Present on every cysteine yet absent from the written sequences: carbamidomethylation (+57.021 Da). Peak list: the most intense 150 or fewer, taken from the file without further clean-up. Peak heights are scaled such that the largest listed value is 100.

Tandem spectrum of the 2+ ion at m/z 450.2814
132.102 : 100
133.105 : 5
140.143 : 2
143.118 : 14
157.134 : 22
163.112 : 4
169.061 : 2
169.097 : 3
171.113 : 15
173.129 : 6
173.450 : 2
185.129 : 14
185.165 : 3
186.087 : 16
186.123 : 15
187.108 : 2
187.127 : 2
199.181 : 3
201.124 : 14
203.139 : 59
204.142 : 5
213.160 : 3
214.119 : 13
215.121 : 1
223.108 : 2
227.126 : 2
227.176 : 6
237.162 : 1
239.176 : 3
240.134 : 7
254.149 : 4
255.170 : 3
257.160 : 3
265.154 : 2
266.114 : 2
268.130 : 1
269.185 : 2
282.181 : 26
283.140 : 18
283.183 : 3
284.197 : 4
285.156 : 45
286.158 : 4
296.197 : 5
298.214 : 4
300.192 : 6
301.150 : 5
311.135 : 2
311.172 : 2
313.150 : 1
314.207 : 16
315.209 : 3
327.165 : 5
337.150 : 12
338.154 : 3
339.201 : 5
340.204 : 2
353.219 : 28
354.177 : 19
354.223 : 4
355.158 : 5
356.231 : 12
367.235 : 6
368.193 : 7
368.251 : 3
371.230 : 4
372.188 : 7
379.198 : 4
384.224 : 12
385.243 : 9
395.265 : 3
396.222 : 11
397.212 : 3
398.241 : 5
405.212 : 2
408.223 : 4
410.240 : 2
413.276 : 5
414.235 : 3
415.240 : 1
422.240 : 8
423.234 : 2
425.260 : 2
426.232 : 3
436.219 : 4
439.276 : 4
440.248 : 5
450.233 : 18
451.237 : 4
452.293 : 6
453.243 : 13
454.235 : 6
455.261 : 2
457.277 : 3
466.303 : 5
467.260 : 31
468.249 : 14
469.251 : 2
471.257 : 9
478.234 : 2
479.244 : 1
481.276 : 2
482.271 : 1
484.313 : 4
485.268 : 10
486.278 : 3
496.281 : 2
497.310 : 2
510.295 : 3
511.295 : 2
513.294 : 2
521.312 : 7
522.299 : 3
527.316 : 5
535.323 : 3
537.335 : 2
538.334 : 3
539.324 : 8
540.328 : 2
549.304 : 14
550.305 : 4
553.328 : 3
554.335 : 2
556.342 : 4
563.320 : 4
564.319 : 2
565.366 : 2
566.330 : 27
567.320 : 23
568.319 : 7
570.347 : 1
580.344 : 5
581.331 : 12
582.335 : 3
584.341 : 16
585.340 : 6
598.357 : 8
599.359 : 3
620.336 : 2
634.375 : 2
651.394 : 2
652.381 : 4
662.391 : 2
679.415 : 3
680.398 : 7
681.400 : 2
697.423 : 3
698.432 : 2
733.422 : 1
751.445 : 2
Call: VANVSLLAL (99%)
Modifications: none
Formula: C41H74N10O12
Precursor mass error: -0.6 ppm
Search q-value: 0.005
Measured neutral mass: 898.548 Da
Residues whose order the peaks leave open: V1-A2
Peak annotations: {"132.102": "y(1)+", "203.139": "y(2)+", "285.156": "b(3)+", "566.330": "b(6)-H2O+", "282.181": "VSL-H2O internal", "567.320": "b(6)-NH3+", "283.140": "NVS-H2O internal", "314.207": "SLL internal", "584.341": "b(6)+", "171.113": "b(2)+", "143.118": "a(2)+", "185.129": "y(2)-H2O+", "453.243": "b(5)-H2O+", "384.224": "b(4)+", "356.231": "a(4)+", "471.257": "b(5)+", "385.243": "SLLA internal", "568.319": "b(6)-NH3+ isotope", "372.188": "ANVS internal", "680.398": "b(7)-NH3+", "300.192": "VSL internal", "585.340": "b(6)+ isotope", "301.150": "NVS internal", "204.142": "y(2)+ isotope", "296.197": "SLL-H2O internal", "413.276": "VSLL internal", "133.105": "y(1)+ isotope", "286.158": "b(3)+ isotope", "556.342": "a(6)+", "298.214": "y(3)-H2O+", "697.423": "b(7)+", "414.235": "NVSL internal", "283.183": "VSL-H2O internal isotope", "315.209": "SLL internal isotope", "679.415": "b(7)-H2O+", "257.160": "a(3)+", "681.400": "b(7)-NH3+ isotope", "698.432": "b(7)+ isotope", "415.240": "NVSL internal isotope", "268.130": "b(3)-NH3+"}

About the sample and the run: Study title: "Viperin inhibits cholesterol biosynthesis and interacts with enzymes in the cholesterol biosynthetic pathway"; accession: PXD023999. Sample species: Homo sapiens. Sample conditions: strain: HEK293T; material: cells; genotype: 3x-FLAG empty vector; treatment: anti-FLAG pull-down; extract: anti-FLAG immunoprecipitation. Cleavage enzyme: trypsin. The measurements used Orbitrap Fusion as the mass spectrometer and HCD for fragmentation.